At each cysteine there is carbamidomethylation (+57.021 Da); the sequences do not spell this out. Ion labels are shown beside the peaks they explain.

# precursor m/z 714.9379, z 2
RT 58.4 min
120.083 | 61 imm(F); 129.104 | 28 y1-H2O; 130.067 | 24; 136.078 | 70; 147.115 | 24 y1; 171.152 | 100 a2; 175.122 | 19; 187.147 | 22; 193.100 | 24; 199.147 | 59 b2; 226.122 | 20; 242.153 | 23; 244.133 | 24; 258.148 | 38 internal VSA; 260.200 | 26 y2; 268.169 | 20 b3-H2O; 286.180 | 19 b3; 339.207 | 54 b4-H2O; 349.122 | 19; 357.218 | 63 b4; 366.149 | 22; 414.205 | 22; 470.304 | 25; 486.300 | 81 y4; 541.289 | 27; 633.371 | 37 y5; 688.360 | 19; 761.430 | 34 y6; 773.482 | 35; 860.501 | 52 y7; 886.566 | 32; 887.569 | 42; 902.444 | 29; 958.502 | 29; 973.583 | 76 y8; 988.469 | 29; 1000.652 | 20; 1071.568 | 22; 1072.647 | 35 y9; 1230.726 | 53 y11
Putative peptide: VVSAVLVQFPELK (firm)
Theoretical neutral mass: 1427.8388 Da
Error: +15.7 ppm
Cleavages seen: 10 of 12
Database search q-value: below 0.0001
Measured neutral mass: 1427.861 Da

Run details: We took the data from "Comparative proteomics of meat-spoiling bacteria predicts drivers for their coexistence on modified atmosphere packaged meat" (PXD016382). The sample: material: bacterial cells; medium: meat simulation medium; time: exponential growth phase. Digestion: trypsin. Instrument: Q Exactive HF-X, HCD.